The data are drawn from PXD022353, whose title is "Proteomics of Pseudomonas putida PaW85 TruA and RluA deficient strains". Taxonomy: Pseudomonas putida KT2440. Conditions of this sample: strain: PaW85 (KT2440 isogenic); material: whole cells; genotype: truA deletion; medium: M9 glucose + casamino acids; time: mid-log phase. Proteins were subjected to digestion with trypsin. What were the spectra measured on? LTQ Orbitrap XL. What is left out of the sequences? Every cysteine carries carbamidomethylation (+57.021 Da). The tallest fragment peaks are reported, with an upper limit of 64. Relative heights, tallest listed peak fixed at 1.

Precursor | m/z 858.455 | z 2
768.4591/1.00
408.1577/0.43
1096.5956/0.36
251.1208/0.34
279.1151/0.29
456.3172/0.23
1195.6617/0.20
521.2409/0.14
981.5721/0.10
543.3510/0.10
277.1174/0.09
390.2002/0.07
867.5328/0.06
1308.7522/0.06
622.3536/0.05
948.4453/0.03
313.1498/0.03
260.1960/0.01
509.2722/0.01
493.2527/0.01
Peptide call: MFELVDNVPQSPVIK
Match confidence: high
Next best: nothing close
Intensity explained: 100% | Cleavages seen: 10 of 14 | Species: Pseudomonas putida | Neutral mass: 1714.895 Da
Annotation: a2+ = 251.1208 | y2+ = 260.1960 | FE internal = 277.1174 | b2+ = 279.1151 | PQS internal = 313.1498 | FEL internal = 390.2002 | b3+ = 408.1577 | y4+ = 456.3172 | PQSPV internal = 509.2722 | b4+ = 521.2409 | y5+ = 543.3510 | PQSPVI internal = 622.3536 | y7+ = 768.4591 | y8+ = 867.5328 | b8+ = 948.4453 | y9+ = 981.5721 | y10+ = 1096.5956 | y11+ = 1195.6617 | y12+ = 1308.7522